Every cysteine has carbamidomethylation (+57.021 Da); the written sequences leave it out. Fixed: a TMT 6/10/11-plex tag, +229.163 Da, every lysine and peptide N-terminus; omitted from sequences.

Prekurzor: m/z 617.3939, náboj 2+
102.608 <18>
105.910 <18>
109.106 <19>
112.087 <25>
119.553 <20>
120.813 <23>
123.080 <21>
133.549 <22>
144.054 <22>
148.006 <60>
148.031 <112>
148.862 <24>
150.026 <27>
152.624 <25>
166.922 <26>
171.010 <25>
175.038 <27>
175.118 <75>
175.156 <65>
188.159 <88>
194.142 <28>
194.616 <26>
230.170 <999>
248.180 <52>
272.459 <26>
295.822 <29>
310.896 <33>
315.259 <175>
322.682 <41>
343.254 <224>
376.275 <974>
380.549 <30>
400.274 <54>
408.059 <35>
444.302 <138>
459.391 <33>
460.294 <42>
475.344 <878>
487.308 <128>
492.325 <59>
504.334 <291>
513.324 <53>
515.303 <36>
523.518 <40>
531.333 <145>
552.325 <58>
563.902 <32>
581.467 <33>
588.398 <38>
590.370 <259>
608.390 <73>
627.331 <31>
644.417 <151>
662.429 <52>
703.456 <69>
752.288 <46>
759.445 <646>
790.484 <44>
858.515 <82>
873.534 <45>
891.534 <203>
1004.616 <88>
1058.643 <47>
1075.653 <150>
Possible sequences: {"LTSLN[+0.9840]VK": "near certain, 99%"}
Molecular formula: C50[13C]8H102N10[15N]2O16; Calculated monoisotopic mass: 1232.7746 Da; Error: -1.1 ppm; Backbone bonds with an ion: 6 of 6; Measured neutral mass: 1232.773 Da; Order not fixed by the main ion series: none
Fragment assignments: {"230.170": "intact tag", "315.259": "a1", "343.254": "b1", "376.275": "y1", "444.302": "b2", "475.344": "y2", "513.324": "b3-H2O", "531.333": "b3", "590.370": "y3", "608.390": "p-H2O²⁺", "644.417": "b4", "703.456": "y4", "759.445": "b5", "790.484": "y5", "858.515": "b6", "891.534": "y6"}

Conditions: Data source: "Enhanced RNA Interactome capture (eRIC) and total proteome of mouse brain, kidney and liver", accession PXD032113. In terms of species, the sample is from Mus musculus. Organ cryosections UV-crosslinked (254 nm) or not, lysed, poly(A) RNPs captured on LNA2.T beads and RNase-eluted; SP3 digestion, TMT10plex labelling, high-pH fractionation; nano-LC C18 on Orbitrap Fusion Lumos, positive DDA. The sample: strain: C57BL/6J; genotype: wild type. Enzyme: trypsin. Acquisition instrument: Orbitrap Fusion Lumos.